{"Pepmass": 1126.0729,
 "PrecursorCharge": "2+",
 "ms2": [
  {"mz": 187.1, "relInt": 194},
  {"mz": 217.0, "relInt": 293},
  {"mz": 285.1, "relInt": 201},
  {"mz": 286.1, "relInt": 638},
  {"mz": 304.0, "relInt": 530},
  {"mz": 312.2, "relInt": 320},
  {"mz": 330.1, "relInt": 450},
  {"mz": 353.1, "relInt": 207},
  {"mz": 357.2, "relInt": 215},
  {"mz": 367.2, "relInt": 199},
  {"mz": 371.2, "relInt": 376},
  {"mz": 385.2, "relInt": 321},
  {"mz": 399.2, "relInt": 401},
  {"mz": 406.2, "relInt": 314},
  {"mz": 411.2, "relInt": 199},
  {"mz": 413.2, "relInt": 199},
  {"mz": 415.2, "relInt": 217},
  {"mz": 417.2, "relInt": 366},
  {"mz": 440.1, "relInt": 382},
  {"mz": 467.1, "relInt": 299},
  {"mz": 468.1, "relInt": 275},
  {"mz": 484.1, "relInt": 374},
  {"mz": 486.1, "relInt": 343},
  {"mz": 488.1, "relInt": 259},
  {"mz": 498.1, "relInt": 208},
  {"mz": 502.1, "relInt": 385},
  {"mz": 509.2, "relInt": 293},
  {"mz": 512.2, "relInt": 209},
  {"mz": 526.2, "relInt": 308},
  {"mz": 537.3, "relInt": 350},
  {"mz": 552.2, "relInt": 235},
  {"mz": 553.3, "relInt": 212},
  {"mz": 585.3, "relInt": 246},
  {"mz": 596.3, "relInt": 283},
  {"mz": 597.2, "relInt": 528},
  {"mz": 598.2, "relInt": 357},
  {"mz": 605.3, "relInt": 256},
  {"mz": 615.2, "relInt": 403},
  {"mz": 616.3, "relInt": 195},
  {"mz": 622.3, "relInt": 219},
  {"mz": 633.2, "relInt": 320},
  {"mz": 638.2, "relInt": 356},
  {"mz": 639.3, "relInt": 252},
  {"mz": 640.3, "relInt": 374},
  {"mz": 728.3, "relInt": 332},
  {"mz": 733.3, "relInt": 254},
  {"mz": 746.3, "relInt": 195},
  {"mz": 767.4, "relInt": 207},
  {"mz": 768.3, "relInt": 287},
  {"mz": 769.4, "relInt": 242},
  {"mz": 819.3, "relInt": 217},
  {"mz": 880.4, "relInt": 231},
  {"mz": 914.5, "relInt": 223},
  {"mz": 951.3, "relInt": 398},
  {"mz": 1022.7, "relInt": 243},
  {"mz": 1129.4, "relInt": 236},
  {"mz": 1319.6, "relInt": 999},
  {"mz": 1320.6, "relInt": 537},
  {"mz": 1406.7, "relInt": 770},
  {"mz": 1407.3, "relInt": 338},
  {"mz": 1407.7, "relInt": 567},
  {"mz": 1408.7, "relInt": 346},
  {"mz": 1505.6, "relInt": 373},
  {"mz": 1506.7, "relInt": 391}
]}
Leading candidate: SDTISELVSPTVAALETMATSK, 99%
Monoisotopic mass: 2250.1301 Da
Error: +0.5 ppm
Matched intensity: 46%
From protein: Biotin carboxyl carrier protein of acetyl-CoA carboxylase (Tery_1314, Q116D5)
Location: 52-73
Measured neutral mass: 2250.131 Da
Order not shown by the fragments: S1-T3, S5-E6, P10-A13, A19-K22
Fragment annotation: y2-NH3 217.0 | b3-H2O 286.1 | b3 304.0 | b4-H2O 399.2 | y4 406.2 | b4 417.2 | b5-H2O 486.1 | y5 537.3 | y11-H2O^2+ 552.2 | a6 605.3 | b6-H2O 615.2 | b6-H2O M+1 616.3 | b6 633.2 | y6 638.2 | b7-H2O 728.3 | b7 746.3 | y7 767.4 | y8 880.4 | b9-H2O 914.5 | y9 951.3 | y13 1319.6 | y13 M+1 1320.6 | y14 1406.7 | y15 1505.6 | y15 M+1 1506.7

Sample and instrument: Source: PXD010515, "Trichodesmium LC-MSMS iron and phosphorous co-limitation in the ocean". Biological source: Trichodesmium erythraeum IMS101. Recorded for this sample: strain: IMS101. The proteins had been digested by trypsin. Tandem mass spectra were obtained on Orbitrap Fusion. MS2 resolution: low (0.5 m/z tolerance).